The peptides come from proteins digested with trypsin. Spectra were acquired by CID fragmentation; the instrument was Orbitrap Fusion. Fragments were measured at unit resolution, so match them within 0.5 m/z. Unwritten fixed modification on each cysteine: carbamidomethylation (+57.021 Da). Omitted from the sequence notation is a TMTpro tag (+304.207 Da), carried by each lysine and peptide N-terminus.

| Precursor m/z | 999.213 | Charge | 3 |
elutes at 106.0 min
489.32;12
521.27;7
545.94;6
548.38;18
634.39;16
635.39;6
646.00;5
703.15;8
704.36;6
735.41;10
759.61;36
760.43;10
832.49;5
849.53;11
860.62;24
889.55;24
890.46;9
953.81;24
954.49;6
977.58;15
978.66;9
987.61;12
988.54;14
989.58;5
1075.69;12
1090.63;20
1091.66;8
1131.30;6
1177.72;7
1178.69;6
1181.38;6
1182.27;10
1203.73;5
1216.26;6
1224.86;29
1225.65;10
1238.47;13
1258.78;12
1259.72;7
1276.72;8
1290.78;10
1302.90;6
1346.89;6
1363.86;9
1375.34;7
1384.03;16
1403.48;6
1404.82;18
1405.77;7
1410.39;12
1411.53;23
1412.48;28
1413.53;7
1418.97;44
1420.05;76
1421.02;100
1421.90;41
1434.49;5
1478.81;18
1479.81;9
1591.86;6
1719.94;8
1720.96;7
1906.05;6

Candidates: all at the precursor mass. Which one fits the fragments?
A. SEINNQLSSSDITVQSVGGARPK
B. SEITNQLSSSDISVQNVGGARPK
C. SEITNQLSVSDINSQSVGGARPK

C, which is SEITNQLSVSDINSQSVGGARPK.

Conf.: 0.99
Explained peaks: [(548.38, "y2 +PK"), (889.55, "y6"), (988.54, "y7 +V"), (1075.69, "y8 +S"), (1203.73, "y9 +Q"), (1290.78, "y10 +S"), (646.00, "y10^2+"), (1404.82, "y11 +N"), (703.15, "y11^2+"), (759.61, "y12^2+ +I"), (1719.94, "y14 +SD"), (860.62, "y14^2+"), (1906.05, "y16 +SV"), (953.81, "y16^2+"), (1131.30, "y19^2+ +NQL"), (1238.47, "y21^2+ +IT"), (1302.90, "y22^2+ +E"), (521.27, "b2 +SE"), (634.39, "b3 +I"), (735.41, "b4 +T"), (849.53, "b5 +N"), (977.58, "b6 +Q"), (489.32, "b6^2+"), (1090.63, "b7 +L"), (545.94, "b7^2+"), (1177.72, "b8 +S"), (1276.72, "b9 +V"), (1363.86, "b10 +S"), (1478.81, "b11 +D"), (1591.86, "b12 +I"), (1224.86, "b21^2+"), (1258.78, "b9-18"), (635.39, "b3 isotope"), (890.46, "y6 isotope"), (978.66, "b6 isotope"), (989.58, "y7 isotope"), (1091.66, "b7 isotope"), (1178.69, "b8 isotope"), (1405.77, "y11 isotope"), (1479.81, "b11 isotope"), (1720.96, "y14 isotope")]